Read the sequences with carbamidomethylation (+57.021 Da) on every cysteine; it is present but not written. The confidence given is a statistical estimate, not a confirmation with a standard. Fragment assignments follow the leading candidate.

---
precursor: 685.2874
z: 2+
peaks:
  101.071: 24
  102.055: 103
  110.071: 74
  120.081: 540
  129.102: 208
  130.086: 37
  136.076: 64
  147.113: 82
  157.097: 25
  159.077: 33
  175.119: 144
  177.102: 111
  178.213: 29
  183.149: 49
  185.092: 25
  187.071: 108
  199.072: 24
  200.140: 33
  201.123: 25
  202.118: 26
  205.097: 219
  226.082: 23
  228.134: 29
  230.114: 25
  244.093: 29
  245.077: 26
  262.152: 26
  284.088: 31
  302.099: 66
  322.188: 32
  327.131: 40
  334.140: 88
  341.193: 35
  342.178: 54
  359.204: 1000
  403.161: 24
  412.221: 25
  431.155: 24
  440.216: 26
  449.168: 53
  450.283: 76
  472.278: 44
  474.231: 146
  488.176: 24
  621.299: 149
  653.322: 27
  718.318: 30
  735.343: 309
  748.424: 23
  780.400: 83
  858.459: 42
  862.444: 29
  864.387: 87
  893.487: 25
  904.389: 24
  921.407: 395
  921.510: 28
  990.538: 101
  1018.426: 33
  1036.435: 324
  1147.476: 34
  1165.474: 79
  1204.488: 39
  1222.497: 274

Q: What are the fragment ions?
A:
- y1+ +R, 175.119
- y2+ +S, 262.152
- y3+ +P, 359.204
- y4+ +D, 474.231
- y5+ +F, 621.299
- y6+ +N, 735.343
- y7+ +E, 864.387
- y8+ +G, 921.407
- y9+ +N[Deamidated], 1036.435
- y10+ +E, 1165.474
- y11+ +G, 1222.497
- b2+ +FG, 205.097
- b3+ +E, 334.140
- b4+ +N[Deamidated], 449.168
- y3-H2O+, 341.193
- y3-NH3+, 342.178
- y6-NH3+, 718.318
- y8-NH3+, 904.389
- y9-H2O+, 1018.426
- y10-H2O+, 1147.476
- y11-H2O+, 1204.488
- b4-H2O+, 431.155
- b5-H2O+, 488.176
- a2+, 177.102
- int PS-CO, 157.097
- int GE-CO, 159.077
- int PS, 185.092
- int GE, 187.071
- int EN-H2O, 226.082
- int EN, 244.093
- int EN[Deamidated], 245.077
- int GEN[Deamidated]-H2O, 284.088
- int GEN[Deamidated], 302.099
- E immonium, 102.055
- F immonium, 120.081

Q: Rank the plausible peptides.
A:
- FGEN[Deamidated]GENFDPSR 0.99